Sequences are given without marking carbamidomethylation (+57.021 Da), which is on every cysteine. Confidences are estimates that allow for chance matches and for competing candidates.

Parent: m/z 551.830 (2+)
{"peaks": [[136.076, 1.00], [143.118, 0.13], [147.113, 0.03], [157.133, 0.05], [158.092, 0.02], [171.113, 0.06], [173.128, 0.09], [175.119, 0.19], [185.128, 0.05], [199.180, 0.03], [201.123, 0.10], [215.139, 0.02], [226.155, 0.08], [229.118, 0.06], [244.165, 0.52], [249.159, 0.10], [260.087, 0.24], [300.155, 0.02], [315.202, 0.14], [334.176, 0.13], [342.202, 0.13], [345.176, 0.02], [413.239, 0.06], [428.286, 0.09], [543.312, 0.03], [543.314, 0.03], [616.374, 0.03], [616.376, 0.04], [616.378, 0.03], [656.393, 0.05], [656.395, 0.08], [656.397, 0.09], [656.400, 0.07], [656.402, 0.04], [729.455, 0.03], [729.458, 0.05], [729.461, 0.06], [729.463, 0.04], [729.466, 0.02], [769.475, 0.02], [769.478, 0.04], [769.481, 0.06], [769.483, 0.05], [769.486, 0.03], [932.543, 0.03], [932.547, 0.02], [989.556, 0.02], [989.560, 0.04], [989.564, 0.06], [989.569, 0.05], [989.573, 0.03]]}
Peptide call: LGYLLN[+0.9840]LAPK [0.99]
Modifications: deamidation on N6
Monoisotopic mass: 1101.6434 Da
Bond coverage: 9 of 9
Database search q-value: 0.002
Observed mass: 1101.645 Da
Order not shown by the fragments: none
Annotated peaks: 136.076 Y immonium, 244.165 y2, 315.202 y3, 342.202 int(LLN[+0.9840]), 334.176 b3, 143.118 a2, 201.123 int(LN[+0.9840]-CO), 656.397 y6, 428.286 y4, 226.155 y2-H2O, 171.113 b2, 229.118 int(LN[+0.9840]), 413.239 int(LN[+0.9840]LA), 769.481 y7, 185.128 int(LA), 157.133 int(LA-CO), 989.569 y9, 543.314 y5, 147.113 y1, 300.155 int(N[+0.9840]LA), 932.547 y8

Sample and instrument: Protease used: trypsin. Spectra were acquired on Q Exactive HF.